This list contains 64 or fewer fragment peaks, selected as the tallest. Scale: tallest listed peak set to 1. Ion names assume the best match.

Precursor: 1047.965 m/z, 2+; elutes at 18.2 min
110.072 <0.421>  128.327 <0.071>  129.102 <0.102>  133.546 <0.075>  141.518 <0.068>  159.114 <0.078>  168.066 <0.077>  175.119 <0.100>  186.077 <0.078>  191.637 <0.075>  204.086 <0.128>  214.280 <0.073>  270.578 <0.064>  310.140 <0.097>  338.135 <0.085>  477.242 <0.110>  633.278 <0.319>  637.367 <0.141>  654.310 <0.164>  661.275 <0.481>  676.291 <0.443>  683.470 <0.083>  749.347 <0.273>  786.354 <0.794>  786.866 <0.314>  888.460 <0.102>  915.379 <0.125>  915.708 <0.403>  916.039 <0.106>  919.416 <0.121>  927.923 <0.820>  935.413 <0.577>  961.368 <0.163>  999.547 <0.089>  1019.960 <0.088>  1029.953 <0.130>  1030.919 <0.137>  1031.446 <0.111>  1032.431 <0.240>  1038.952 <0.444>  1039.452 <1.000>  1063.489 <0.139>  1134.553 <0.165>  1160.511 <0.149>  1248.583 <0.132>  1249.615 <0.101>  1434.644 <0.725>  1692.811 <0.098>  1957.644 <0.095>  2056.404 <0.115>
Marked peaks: 110.072 immonium H, 175.119 y(1), 310.140 a(3), 338.135 b(3), 477.242 y(4), 633.278 a(5), 661.275 b(5), 749.347 y(7), 786.354 y(15)(2+), 919.416 y(17)-NH3(2+), 927.923 y(17)(2+), 935.413 y(9), 961.368 b(8), 1032.431 b(9), 1038.952 parent-H2O(2+), 1039.452 parent-NH3(2+), 1134.553 y(11), 1160.511 b(10), 1248.583 y(12), 1434.644 y(14)
Proposed peptide: (-17.03)-QEPWHGENAKGESGQSTNR
Match confidence: 0.99
Modifications: cyclisation to pyroglutamate on the N-terminus; Share of listed intensity explained: 65%; Bond coverage: 11 of 18

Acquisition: Species sampled: Homo sapiens. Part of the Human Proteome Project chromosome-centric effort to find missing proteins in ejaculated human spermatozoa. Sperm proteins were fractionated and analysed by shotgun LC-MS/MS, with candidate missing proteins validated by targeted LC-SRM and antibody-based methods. Sample conditions: material: ejaculated spermatozoa. The digest was prepared with trypsin. The experiment used HCD for fragmentation.